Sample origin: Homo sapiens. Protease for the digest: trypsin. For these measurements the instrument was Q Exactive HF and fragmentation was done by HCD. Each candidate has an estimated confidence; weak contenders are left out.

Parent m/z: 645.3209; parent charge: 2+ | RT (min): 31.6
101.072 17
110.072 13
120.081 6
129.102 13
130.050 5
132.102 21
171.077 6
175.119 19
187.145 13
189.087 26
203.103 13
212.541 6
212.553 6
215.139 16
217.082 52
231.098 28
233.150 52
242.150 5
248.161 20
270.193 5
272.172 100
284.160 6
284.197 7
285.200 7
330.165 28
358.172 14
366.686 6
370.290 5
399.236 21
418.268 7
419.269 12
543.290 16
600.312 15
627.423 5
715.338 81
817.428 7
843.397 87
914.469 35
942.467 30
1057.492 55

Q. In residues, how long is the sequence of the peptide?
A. Its length is 12 residues.

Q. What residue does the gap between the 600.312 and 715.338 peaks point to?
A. The gap is 115.026, which matches aspartate (D), residue mass 115.027.

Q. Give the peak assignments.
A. 843.397 is b8; 715.338 is b7; 1057.492 is b10; 217.082 is internal-DT; 233.150 is y2; 914.469 is a9; 942.467 is b9; 330.165 is y3-H2O; 189.087 is internal-DT-CO; 399.236 is b3; 132.102 is y1; 101.072 is immonium Q; 215.139 is y2-H2O; 543.290 is b5; 600.312 is b6; 358.172 is b7^2; 270.193 is b2

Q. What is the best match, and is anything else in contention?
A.
1. RIEGSGDQVDTL, probability 0.99